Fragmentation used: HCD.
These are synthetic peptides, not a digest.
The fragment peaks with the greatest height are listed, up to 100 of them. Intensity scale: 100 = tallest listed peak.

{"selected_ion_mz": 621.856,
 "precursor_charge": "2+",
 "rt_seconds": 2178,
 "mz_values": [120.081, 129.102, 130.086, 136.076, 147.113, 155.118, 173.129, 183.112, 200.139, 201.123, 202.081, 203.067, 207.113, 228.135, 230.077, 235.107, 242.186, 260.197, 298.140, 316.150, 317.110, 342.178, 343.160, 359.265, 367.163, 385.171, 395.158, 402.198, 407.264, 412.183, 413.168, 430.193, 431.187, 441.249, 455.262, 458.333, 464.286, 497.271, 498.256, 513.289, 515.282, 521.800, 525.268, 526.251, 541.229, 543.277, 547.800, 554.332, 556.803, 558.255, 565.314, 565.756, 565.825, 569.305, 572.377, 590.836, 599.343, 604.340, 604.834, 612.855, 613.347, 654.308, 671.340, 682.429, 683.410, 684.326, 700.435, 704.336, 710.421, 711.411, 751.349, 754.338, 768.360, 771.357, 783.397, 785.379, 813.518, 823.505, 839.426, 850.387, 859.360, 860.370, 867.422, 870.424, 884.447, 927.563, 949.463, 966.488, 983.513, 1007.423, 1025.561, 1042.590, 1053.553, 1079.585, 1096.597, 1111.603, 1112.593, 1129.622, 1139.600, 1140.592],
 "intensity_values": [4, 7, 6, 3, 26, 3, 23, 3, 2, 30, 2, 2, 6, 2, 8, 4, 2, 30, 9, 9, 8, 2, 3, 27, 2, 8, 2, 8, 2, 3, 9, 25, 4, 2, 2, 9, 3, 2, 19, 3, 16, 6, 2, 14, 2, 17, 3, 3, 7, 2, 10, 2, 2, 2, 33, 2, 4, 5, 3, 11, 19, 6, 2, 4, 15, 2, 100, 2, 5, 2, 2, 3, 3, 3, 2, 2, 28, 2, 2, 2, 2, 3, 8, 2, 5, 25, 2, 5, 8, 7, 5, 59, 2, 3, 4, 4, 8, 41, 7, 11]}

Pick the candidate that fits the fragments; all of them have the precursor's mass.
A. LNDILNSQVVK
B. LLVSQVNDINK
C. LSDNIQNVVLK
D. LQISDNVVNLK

Pick C, LSDNIQNVVLK.

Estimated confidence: 99%
Fragment matches:
* 147.11 = y1
* 260.20 = y2
* 359.27 = y3
* 458.33 = y4
* 572.38 = y5
* 700.44 = y6
* 813.52 = y7
* 407.26 = y7++
* 927.56 = y8
* 464.29 = y8++
* 1042.59 = y9
* 521.80 = y9++
* 1129.62 = y10
* 565.31 = y10++
* 201.12 = b2
* 316.15 = b3
* 430.19 = b4
* 543.28 = b5
* 671.34 = b6
* 785.38 = b7
* 884.45 = b8
* 983.51 = b9
* 1096.60 = b10
* 129.10 = y1-H2O
* 130.09 = y1-NH3
* 242.19 = y2-H2O
* 683.41 = y6-NH3
* 1025.56 = y9-NH3
* 513.29 = y9-NH3++
* 1111.60 = y10-H2O
* 1112.59 = y10-NH3
* 556.80 = y10-NH3++
* 183.11 = b2-H2O
* 298.14 = b3-H2O
* 412.18 = b4-H2O
* 413.17 = b4-NH3
* 525.27 = b5-H2O
* 526.25 = b5-NH3
* 654.31 = b6-NH3
* 768.36 = b7-NH3
* 867.42 = b8-NH3
* 966.49 = b9-NH3
* 173.13 = a2
* 402.20 = a4
* 515.28 = a5
* 612.86 = precursor-H2O++
* 613.35 = precursor-NH3++
* 200.14 = int NI-CO
* 202.08 = int DN-CO
* 203.07 = int SD
* 228.14 = int NI
* 230.08 = int DN
* 317.11 = int SDN
* 342.18 = int QNV
* 343.16 = int DNI
* 441.25 = int QNVV
* 455.26 = int IQNV